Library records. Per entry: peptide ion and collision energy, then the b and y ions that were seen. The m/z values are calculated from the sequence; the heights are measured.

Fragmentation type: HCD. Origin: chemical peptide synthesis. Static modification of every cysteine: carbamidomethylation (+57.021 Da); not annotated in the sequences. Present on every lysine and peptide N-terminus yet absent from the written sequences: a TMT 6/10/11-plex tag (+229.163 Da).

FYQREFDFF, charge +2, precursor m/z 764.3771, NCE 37
<peaks>
m/z:166.086; I:50; id:y1
m/z:313.155; I:50; id:y2
m/z:377.239; I:120; id:b1
m/z:412.734; I:70; id:b4++
m/z:477.256; I:50; id:b5++
m/z:540.302; I:150; id:b2
m/z:550.790; I:50; id:b6++
m/z:608.303; I:999; id:b7++
m/z:668.361; I:140; id:b3
m/z:681.838; I:50; id:b8++
m/z:860.394; I:20; id:y6
m/z:988.452; I:30; id:y7
m/z:1151.516; I:90; id:y8
m/z:1215.600; I:30; id:b7
</peaks>

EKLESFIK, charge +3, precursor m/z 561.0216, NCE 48
<peaks>
m/z:358.739; I:310; id:b2++
m/z:359.213; I:599; id:b1
m/z:376.276; I:999; id:y1
m/z:415.281; I:210; id:b3++
m/z:479.802; I:639; id:b4++
m/z:489.360; I:380; id:y2
m/z:523.318; I:450; id:b5++
m/z:596.853; I:120; id:b6++
m/z:636.428; I:170; id:y3
m/z:653.395; I:30; id:b7++
m/z:661.926; I:50; id:y7++
m/z:716.471; I:130; id:b2
m/z:723.460; I:230; id:y4
m/z:829.555; I:70; id:b3
m/z:852.503; I:110; id:y5
m/z:958.597; I:90; id:b4
m/z:965.587; I:70; id:y6
m/z:1045.629; I:50; id:b5
</peaks>

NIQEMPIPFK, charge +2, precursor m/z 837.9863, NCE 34
<peaks>
m/z:344.213; I:310; id:b1
m/z:376.276; I:300; id:y1
m/z:457.297; I:240; id:b2
m/z:523.344; I:30; id:y2
m/z:585.356; I:210; id:b3
m/z:620.397; I:999; id:y3
m/z:714.398; I:450; id:b4
m/z:733.481; I:30; id:y4
m/z:830.534; I:380; id:y5
m/z:845.439; I:410; id:b5
m/z:942.492; I:90; id:b6
m/z:961.574; I:110; id:y6
m/z:1055.576; I:230; id:b7
m/z:1090.617; I:60; id:y7
m/z:1218.675; I:40; id:y8
m/z:1299.697; I:20; id:b9
m/z:1331.760; I:20; id:y9
</peaks>

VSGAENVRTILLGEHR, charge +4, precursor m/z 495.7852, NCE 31
<peaks>
m/z:156.593; I:30; id:y2++
m/z:175.119; I:140; id:y1
m/z:249.625; I:110; id:y4++
m/z:306.167; I:140; id:y5++
m/z:312.178; I:210; id:y2
m/z:329.239; I:20; id:b1
m/z:362.709; I:20; id:y6++
m/z:416.271; I:20; id:b2
m/z:436.590; I:20; id:y11+++
m/z:441.220; I:80; id:y3
m/z:473.292; I:120; id:b3
m/z:498.242; I:789; id:y4
m/z:521.796; I:60; id:b8++
m/z:544.329; I:150; id:b4
m/z:547.825; I:10; id:y9++
m/z:572.320; I:300; id:b9++
m/z:597.359; I:40; id:y10++
m/z:611.326; I:400; id:y5
m/z:628.862; I:829; id:b10++
m/z:654.381; I:100; id:y11++
m/z:673.372; I:50; id:b5
m/z:685.404; I:999; id:b11++
m/z:718.902; I:50; id:y12++
m/z:724.410; I:80; id:y6
m/z:741.946; I:80; id:b12++
m/z:770.456; I:60; id:b13++
m/z:826.447; I:20; id:y15++
m/z:834.978; I:30; id:b14++
</peaks>

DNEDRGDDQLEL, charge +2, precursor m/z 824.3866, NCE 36
<peaks>
m/z:132.102; I:20; id:y1
m/z:261.145; I:10; id:y2
m/z:345.197; I:140; id:b1
m/z:458.720; I:20; id:b6++
m/z:459.240; I:50; id:b2
m/z:516.233; I:330; id:b7++
m/z:573.747; I:999; id:b8++
m/z:588.283; I:110; id:b3
m/z:637.776; I:230; id:b9++
m/z:694.318; I:120; id:b10++
m/z:703.310; I:190; id:b4
m/z:758.839; I:210; id:b11++
m/z:945.464; I:80; id:y8
m/z:1031.459; I:10; id:b7
m/z:1060.491; I:30; id:y9
m/z:1146.486; I:40; id:b8
m/z:1274.545; I:20; id:b9
m/z:1303.576; I:50; id:y11
</peaks>

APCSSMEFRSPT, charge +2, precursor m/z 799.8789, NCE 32
<peaks>
m/z:217.118; I:190; id:y2
m/z:301.207; I:999; id:b1
m/z:304.150; I:70; id:y3
m/z:460.251; I:20; id:y4
m/z:558.291; I:40; id:b3
m/z:607.320; I:330; id:y5
m/z:645.323; I:30; id:b4
m/z:648.307; I:569; id:b9++
m/z:649.779; I:230; id:y11++
m/z:691.823; I:270; id:b10++
m/z:732.355; I:80; id:b5
m/z:740.350; I:80; id:b11++
m/z:863.395; I:80; id:b6
m/z:867.403; I:20; id:y7
m/z:954.435; I:50; id:y8
m/z:992.438; I:310; id:b7
m/z:1041.467; I:80; id:y9
m/z:1139.506; I:60; id:b8
m/z:1201.498; I:30; id:y10
m/z:1298.550; I:509; id:y11
</peaks>

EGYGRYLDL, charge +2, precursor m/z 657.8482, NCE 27
<peaks>
m/z:247.129; I:40; id:y2
m/z:359.213; I:60; id:b1
m/z:360.213; I:10; id:y3
m/z:396.714; I:60; id:b5++
m/z:478.245; I:20; id:b6++
m/z:478.745; I:10; id:y8++
m/z:534.787; I:90; id:b7++
m/z:579.298; I:20; id:b3
m/z:592.301; I:999; id:b8++
m/z:636.319; I:20; id:b4
m/z:956.484; I:40; id:y8
</peaks>

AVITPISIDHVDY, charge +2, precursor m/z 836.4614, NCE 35
<peaks>
m/z:182.081; I:40; id:y1
m/z:297.108; I:30; id:y2
m/z:301.207; I:270; id:b1
m/z:396.177; I:10; id:y3
m/z:400.276; I:390; id:b2
m/z:513.360; I:529; id:b3
m/z:533.235; I:110; id:y4
m/z:614.407; I:999; id:b4
m/z:638.877; I:300; id:b10++
m/z:648.262; I:50; id:y5
m/z:688.411; I:30; id:b11++
m/z:711.460; I:20; id:b5
m/z:745.924; I:110; id:b12++
m/z:761.346; I:20; id:y6
m/z:824.544; I:270; id:b6
m/z:911.576; I:210; id:b7
m/z:1024.660; I:40; id:b8
m/z:1058.515; I:20; id:y9
m/z:1139.687; I:500; id:b9
</peaks>

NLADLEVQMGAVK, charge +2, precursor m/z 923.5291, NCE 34
<peaks>
m/z:344.213; I:420; id:b1
m/z:376.276; I:709; id:y1
m/z:457.297; I:370; id:b2
m/z:475.344; I:260; id:y2
m/z:528.334; I:320; id:b3
m/z:546.381; I:140; id:y3
m/z:603.403; I:400; id:y4
m/z:643.361; I:999; id:b4
m/z:734.443; I:320; id:y5
m/z:756.445; I:260; id:b5
m/z:862.502; I:330; id:y6
m/z:885.488; I:609; id:b6
m/z:961.570; I:290; id:y7
m/z:984.556; I:300; id:b7
m/z:1090.613; I:180; id:y8
m/z:1112.615; I:240; id:b8
m/z:1203.697; I:330; id:y9
m/z:1243.655; I:120; id:b9
m/z:1300.677; I:90; id:b10
m/z:1318.724; I:140; id:y10
m/z:1371.714; I:110; id:b11
m/z:1389.761; I:130; id:y11
m/z:1470.782; I:80; id:b12
m/z:1502.845; I:50; id:y12
</peaks>

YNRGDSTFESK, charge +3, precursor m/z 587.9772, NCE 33
<peaks>
m/z:332.192; I:80; id:b3++
m/z:360.703; I:20; id:b4++
m/z:370.213; I:40; id:y4++
m/z:376.276; I:150; id:y1
m/z:393.234; I:20; id:b1
m/z:418.217; I:999; id:b5++
m/z:461.733; I:60; id:b6++
m/z:463.308; I:340; id:y2
m/z:507.276; I:30; id:b2
m/z:512.256; I:70; id:b7++
m/z:585.791; I:80; id:b8++
m/z:592.350; I:240; id:y3
m/z:650.312; I:190; id:b9++
m/z:685.349; I:30; id:y10++
m/z:693.828; I:40; id:b10++
m/z:739.419; I:110; id:y4
m/z:835.426; I:20; id:b5
m/z:840.466; I:40; id:y5
m/z:927.498; I:200; id:y6
m/z:1099.547; I:20; id:y8
</peaks>

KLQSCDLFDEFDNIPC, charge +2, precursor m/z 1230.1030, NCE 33
<peaks>
m/z:179.048; I:190; id:y1
m/z:276.101; I:999; id:y2
m/z:389.185; I:40; id:y3
m/z:587.428; I:80; id:b1
m/z:700.512; I:40; id:b2
m/z:725.910; I:110; id:b8++
m/z:783.424; I:390; id:b9++
m/z:828.571; I:60; id:b3
m/z:847.945; I:260; id:b10++
m/z:915.603; I:20; id:b4
m/z:921.479; I:90; id:b11++
m/z:978.992; I:470; id:b12++
m/z:1036.014; I:559; id:b13++
m/z:1075.633; I:10; id:b5
m/z:1092.556; I:120; id:b14++
m/z:1190.660; I:90; id:b6
m/z:1303.744; I:40; id:b7
m/z:1450.813; I:20; id:b8
m/z:1565.840; I:30; id:b9
m/z:1694.882; I:10; id:b10
</peaks>